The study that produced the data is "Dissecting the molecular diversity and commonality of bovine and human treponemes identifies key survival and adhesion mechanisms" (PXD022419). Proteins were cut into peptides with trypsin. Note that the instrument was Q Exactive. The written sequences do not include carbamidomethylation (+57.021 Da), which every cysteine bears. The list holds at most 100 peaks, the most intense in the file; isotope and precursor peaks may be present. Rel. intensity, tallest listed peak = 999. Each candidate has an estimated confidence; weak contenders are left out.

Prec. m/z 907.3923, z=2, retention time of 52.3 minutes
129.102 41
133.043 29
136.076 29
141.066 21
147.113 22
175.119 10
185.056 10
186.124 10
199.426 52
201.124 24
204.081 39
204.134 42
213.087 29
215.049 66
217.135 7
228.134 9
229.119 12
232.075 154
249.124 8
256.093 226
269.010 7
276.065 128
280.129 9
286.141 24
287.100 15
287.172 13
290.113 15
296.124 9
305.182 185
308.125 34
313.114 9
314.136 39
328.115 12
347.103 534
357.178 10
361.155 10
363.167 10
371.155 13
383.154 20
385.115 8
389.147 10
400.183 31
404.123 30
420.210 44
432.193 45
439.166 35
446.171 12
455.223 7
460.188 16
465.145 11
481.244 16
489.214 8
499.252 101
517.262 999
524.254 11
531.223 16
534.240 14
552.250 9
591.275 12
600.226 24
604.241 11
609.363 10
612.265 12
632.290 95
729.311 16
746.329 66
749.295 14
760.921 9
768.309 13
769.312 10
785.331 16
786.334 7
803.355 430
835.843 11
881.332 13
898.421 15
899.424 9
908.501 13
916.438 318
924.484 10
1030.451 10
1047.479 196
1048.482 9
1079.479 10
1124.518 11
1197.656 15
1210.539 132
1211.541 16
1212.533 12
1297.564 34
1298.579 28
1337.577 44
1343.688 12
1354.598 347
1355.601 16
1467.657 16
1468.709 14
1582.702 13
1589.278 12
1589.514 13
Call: ACDIGSYMLGNDPDTGK
Reliability: very high, 99%
Monoisotopic mass: 1812.7659 Da
Mass error: +2.3 ppm
Matched intensity: 84%
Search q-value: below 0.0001
Protein match: Tryptophanase (tnaA, A0AAE6M6Z0)
Order not fixed by the main ion series: A1-C2
Ions assigned: 147.11 y_1; 204.13 y_2; 305.18 y_3; 420.21 y_4; 517.26 y_5; 632.29 y_6; 746.33 y_7; 803.36 y_8; 916.44 y_9; 1047.48 y_10; 1210.54 y_11; 1297.56 y_12; 1354.60 y_13; 1582.70 y_15; 232.08 b_2; 347.10 b_3; 460.19 b_4; 604.24 b_6; 129.10 y_1-H2O; 186.12 y_2-H2O; 287.17 y_3-H2O; 499.25 y_5-H2O; 729.31 y_7-NH3; 898.42 y_9-H2O; 1030.45 y_10-NH3; 1337.58 y_13-NH3; 749.30 b_7-H2O; 204.08 a_2; 432.19 a_4; 201.12 int. DI-CO; 213.09 int. DP; 229.12 int. DI; 276.07 int. CD; 286.14 int. DIG; 287.10 int. GND; 290.11 int. GSY-H2O; 296.12 int. PDT-H2O; 308.13 int. GSY; 314.14 int. PDT; 328.12 int. DPD; 371.16 int. PDTG; 389.15 int. CDI; 400.18 int. LGND; 439.17 int. GSYM; 446.17 int. CDIG; 133.04 imm C(cam); 136.08 imm Y; 899.42 y_9-H2O iso1; 1048.48 y_10 iso1; 1211.54 y_11 iso1; 1298.58 y_12 iso1; 1355.60 y_13 iso1